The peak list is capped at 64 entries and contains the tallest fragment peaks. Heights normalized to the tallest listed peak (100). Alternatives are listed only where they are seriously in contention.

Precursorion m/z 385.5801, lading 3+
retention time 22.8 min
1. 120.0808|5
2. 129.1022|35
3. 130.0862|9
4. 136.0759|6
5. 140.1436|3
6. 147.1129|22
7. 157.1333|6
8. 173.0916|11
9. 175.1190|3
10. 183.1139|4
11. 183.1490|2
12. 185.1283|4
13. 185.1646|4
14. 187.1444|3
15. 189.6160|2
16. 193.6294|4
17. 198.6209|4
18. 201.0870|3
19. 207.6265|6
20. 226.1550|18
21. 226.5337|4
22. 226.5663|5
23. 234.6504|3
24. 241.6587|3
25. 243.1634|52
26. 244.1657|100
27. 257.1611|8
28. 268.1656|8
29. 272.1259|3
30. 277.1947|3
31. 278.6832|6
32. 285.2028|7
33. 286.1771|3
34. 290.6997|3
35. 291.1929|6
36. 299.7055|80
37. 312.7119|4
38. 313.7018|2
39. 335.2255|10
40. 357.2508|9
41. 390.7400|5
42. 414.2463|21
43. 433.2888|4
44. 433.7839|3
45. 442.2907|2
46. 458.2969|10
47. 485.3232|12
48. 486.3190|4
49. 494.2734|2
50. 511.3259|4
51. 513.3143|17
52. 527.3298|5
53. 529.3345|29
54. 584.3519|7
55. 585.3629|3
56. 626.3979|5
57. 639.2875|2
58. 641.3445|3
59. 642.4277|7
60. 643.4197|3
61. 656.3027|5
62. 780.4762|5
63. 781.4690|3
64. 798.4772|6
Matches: {"RKEVLATLPK": 0.99}
Modifications: none | Molecular formula: C52H95N15O14 | Monoisotopic mass: 1153.7183 Da | Explained intensity: 57% | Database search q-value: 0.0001 | Residues the ladder does not order: R1-K2
Annotated peaks:
1. 120.0808|5 <?>
2. 129.1022|35 <y1-H2O>
3. 130.0862|9 <y1-NH3>
4. 136.0759|6 <?>
5. 140.1436|3 <?>
6. 147.1129|22 <y1>
7. 157.1333|6 <int(LA-CO)>
8. 173.0916|11 <int(AT)>
9. 175.1190|3 <?>
10. 183.1139|4 <?>
11. 183.1490|2 <?>
12. 185.1283|4 <int(LA)>
13. 185.1646|4 <?>
14. 187.1444|3 <?>
15. 189.6160|2 <?>
16. 193.6294|4 <?>
17. 198.6209|4 <b3-H2O(2+)>
18. 201.0870|3 <?>
19. 207.6265|6 <b3(2+)>
20. 226.1550|18 <y2-H2O>
21. 226.5337|4 <?>
22. 226.5663|5 <?>
23. 234.6504|3 <?>
24. 241.6587|3 <?>
25. 243.1634|52 <?>
26. 244.1657|100 <y2>
27. 257.1611|8 <b4(2+)>
28. 268.1656|8 <int(LAT-H2O)>
29. 272.1259|3 <?>
30. 277.1947|3 <?>
31. 278.6832|6 <?>
32. 285.2028|7 <b2>
33. 286.1771|3 <int(LAT)>
34. 290.6997|3 <?>
35. 291.1929|6 <?>
36. 299.7055|80 <?>
37. 312.7119|4 <?>
38. 313.7018|2 <b5(2+)>
39. 335.2255|10 <?>
40. 357.2508|9 <y3>
41. 390.7400|5 <b7-H2O(2+)>
42. 414.2463|21 <b3>
43. 433.2888|4 <?>
44. 433.7839|3 <?>
45. 442.2907|2 <?>
46. 458.2969|10 <y4>
47. 485.3232|12 <a4>
48. 486.3190|4 <?>
49. 494.2734|2 <?>
50. 511.3259|4 <y5-H2O>
51. 513.3143|17 <b4>
52. 527.3298|5 <?>
53. 529.3345|29 <y5>
54. 584.3519|7 <?>
55. 585.3629|3 <?>
56. 626.3979|5 <b5>
57. 639.2875|2 <?>
58. 641.3445|3 <?>
59. 642.4277|7 <?>
60. 643.4197|3 <?>
61. 656.3027|5 <?>
62. 780.4762|5 <b7-H2O>
63. 781.4690|3 <?>
64. 798.4772|6 <b7>

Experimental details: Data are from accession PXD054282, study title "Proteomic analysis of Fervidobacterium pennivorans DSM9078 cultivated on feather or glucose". The sample material stems from Fervidobacterium pennivorans DSM 9078. The sample: strain: DSM 9078; genome: CP003260. The proteins had been digested by trypsin. Recorded on Orbitrap Exploris 480.